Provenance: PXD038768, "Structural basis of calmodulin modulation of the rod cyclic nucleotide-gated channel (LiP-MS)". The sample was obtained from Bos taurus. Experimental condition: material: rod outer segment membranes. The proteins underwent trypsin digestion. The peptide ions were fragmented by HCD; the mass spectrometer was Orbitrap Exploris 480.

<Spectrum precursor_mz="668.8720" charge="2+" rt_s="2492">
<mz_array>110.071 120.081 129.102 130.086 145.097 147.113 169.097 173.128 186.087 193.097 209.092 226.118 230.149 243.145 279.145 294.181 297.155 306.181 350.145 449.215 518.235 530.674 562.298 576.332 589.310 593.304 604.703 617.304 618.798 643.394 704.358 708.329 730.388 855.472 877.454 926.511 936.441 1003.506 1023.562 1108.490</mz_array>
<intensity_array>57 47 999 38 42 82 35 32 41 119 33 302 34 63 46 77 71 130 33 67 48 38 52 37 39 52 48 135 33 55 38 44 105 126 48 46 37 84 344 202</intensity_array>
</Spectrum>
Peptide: ANKPAPN(+0.98)HVIFK
Est. probability: 98%
Mods: deamidation on N7; Molecular formula: C62H97N17O16; Calculated monoisotopic mass: 1335.7299 Da; Mass error: -0.4 ppm; Cleavages seen: 7 of 11; Measured neutral mass: 1335.729 Da
Peak assignments: H immonium 110.07; F immonium 120.08; y1-H2O 129.10; y1-NH3 130.09; y1 147.11; b2 186.09; y2 294.18; b3-NH3 297.16; int PN(+0.98)H 350.15; int PN(+0.98)HV 449.22; int PAPN(+0.98)H 518.24; b6-NH3 562.30; y10^2+ 576.33; int PAPN(+0.98)HV 617.30; y5 643.39; y7 855.47; y8 926.51; y9 1023.56